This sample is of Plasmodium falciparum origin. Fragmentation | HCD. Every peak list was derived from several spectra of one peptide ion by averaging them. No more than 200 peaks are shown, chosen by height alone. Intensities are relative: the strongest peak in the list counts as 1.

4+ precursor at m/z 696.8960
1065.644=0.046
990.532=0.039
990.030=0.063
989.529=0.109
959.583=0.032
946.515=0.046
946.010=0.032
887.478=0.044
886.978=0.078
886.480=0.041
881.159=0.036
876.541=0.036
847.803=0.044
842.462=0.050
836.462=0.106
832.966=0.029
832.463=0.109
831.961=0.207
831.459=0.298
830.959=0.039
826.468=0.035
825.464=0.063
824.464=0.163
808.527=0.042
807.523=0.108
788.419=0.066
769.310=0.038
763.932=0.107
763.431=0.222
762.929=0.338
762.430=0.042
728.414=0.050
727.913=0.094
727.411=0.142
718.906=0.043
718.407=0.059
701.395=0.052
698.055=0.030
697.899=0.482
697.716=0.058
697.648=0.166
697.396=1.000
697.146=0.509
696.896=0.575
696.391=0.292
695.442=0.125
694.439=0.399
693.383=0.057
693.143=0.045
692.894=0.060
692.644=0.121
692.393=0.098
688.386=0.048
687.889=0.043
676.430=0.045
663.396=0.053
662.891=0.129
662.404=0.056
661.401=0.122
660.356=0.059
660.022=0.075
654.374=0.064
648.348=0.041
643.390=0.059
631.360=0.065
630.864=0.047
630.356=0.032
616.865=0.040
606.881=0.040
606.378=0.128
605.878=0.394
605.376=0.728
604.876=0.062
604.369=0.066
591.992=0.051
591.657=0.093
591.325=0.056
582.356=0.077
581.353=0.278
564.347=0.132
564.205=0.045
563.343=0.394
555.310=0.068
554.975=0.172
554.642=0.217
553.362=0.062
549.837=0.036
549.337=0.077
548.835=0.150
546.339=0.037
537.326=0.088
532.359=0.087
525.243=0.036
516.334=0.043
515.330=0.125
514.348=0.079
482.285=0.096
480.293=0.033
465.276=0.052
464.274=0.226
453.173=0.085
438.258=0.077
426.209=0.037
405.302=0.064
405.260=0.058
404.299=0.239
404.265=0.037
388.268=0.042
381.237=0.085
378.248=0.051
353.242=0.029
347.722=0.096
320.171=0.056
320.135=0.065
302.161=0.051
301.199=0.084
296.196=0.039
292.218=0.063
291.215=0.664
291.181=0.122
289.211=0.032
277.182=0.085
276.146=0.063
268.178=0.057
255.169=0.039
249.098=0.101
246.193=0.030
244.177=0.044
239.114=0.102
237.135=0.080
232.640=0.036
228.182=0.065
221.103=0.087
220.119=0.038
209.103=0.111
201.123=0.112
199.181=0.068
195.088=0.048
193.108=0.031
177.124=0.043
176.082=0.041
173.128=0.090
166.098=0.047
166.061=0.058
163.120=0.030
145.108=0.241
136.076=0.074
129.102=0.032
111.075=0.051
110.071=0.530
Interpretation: (itraq4)-VHTVLISTQHAEDIK(itraq4)YEQLK(itraq4) (0.99)
Molecular formula: C117[13C]9H206N31[15N]3O36
Theoretical neutral mass: 2783.5547 Da
Intensity explained: 79%
Cleavages seen: 18 of 19
Fragment matches: 110.071 H immonium, 111.075 H immonium isotope, 136.076 Y immonium, 145.108 tag ion, 173.128 int. TV-CO, 201.123 int. TV, 209.103 int. HA, 221.103 int. HT-H2O, 232.640 b3-H2O(2+), 239.114 int. HT, 244.177 b1, 291.181 b4(2+), 291.215 y1, 292.218 y1 isotope, 347.722 b5(2+), 353.242 a2, 381.237 b2, 404.265 b6(2+), 404.299 y2, 405.302 y2 isotope, 453.173 int. HAED, 464.274 b3-H2O, 465.276 b3-H2O isotope, 482.285 b3, 514.348 y3-H2O, 515.330 y3-NH3, 516.334 y3-NH3 isotope, 532.359 y3, 548.835 y6(2+), 549.337 y6(2+) isotope, 549.837 y6(2+) 2nd isotope, 553.362 a4, 554.642 y11(3+), 554.975 y11(3+) isotope, 555.310 y11(3+) 2nd isotope, 563.343 b4-H2O, 564.347 b4-H2O isotope, 581.353 b4, 582.356 b4 isotope, 605.376 y7(2+), 605.878 y7(2+) isotope, 606.378 y7(2+) 2nd isotope, 606.881 y7(2+) 3rd isotope, 630.356 int. EDIK(itraq4), 630.864 b10(2+), 631.360 b10(2+) isotope, 643.390 y4-H2O, 654.374 b15(3+), 660.022 y14(3+), 660.356 y14(3+) isotope, 661.401 y4, 662.404 y4 isotope, 662.891 y8(2+), 663.396 y8(2+) isotope, 676.430 b5-H2O, 692.393 p-H2O(4+), 692.644 p-NH3(4+), 692.894 p-NH3(4+) isotope, 693.143 p-NH3(4+) 2nd isotope, 693.383 p-NH3(4+) 3rd isotope, 694.439 b5, 695.442 b5 isotope, 696.896 p(4+), 697.146 p(4+) isotope, 697.396 p(4+) 2nd isotope, 697.648 p(4+) 3rd isotope, 718.407 y9-H2O(2+), 718.906 y9-H2O(2+) isotope, 727.411 y9(2+), 727.913 y9(2+) isotope, 728.414 y9(2+) 2nd isotope, 762.929 y10(2+), 763.431 y10(2+) isotope, 763.932 y10(2+) 2nd isotope, 788.419 b13(2+), 807.523 b6, 808.527 b6 isotope, 824.464 y5, 825.464 y5 isotope, 826.468 y5 2nd isotope, 831.459 y11(2+), 831.961 y11(2+) isotope, 832.463 y11(2+) 2nd isotope, 832.966 y11(2+) 3rd isotope, 847.803 y19(3+), 876.541 b7-H2O, 886.480 y12-H2O(2+), 886.978 y12-NH3(2+), 887.478 y12-NH3(2+) isotope, 946.010 y13(2+), 946.515 y13(2+) isotope, 989.529 y14(2+), 990.030 y14(2+) isotope, 990.532 y14(2+) 2nd isotope